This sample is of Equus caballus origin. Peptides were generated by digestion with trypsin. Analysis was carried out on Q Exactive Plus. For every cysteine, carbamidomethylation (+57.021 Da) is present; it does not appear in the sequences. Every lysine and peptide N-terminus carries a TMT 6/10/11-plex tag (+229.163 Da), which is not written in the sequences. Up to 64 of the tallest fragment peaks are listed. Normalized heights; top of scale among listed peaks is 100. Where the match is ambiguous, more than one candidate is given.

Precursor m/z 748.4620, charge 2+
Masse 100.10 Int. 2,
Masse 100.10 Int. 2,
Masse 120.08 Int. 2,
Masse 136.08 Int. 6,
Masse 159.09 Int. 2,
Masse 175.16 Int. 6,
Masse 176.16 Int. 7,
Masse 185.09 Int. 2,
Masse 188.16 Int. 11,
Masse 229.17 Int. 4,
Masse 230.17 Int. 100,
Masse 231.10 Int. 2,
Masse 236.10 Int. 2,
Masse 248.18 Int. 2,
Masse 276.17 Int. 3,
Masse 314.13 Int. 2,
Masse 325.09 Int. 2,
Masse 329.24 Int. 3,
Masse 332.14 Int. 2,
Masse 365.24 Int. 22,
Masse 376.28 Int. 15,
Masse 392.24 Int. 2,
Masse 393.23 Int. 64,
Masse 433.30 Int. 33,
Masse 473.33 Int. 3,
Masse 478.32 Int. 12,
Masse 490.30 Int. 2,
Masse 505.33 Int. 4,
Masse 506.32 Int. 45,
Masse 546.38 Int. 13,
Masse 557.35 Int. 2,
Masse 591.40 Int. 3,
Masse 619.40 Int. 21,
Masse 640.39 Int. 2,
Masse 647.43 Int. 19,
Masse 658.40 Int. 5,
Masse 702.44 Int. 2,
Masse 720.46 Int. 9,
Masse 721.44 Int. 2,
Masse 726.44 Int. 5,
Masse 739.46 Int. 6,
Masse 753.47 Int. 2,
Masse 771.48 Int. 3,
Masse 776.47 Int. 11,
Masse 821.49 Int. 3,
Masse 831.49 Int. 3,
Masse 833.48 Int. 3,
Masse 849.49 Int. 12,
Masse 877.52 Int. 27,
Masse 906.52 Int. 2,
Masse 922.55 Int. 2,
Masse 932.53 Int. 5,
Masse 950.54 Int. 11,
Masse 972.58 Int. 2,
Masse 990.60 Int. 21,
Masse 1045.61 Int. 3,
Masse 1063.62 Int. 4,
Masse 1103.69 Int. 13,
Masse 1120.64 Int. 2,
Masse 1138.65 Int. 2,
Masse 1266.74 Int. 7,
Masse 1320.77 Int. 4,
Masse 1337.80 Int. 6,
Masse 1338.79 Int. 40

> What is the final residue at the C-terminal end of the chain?
It is lysine (K).

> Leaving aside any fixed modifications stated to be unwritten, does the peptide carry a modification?
Modifications to report: none.

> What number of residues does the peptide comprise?
9 amino acid residues.

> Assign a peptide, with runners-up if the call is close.
YIITETLGK
Estimated probability: 0.99

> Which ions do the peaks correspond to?
y1+ (376.28), y2+ (433.30), y3+ (546.38), y4+ (647.43), y5+ (776.47), y6+ (877.52), y7+ (990.60), y8+ (1103.69), b1+ (393.23), b2+ (506.32), b3+ (619.40), b4+ (720.46), b5+ (849.49), b6+ (950.54), b7+ (1063.62), b8+ (1120.64), b4-H2O+ (702.44), b5-H2O+ (831.49), b6-H2O+ (932.53), b7-H2O+ (1045.61), a1+ (365.24), a2+ (478.32), a3+ (591.40), a5+ (821.49), a6+ (922.55), p-H2O++ (739.46), TE internal (231.10), TET-H2O internal (314.13), TET internal (332.14), Y immonium (136.08), tag ion (230.17)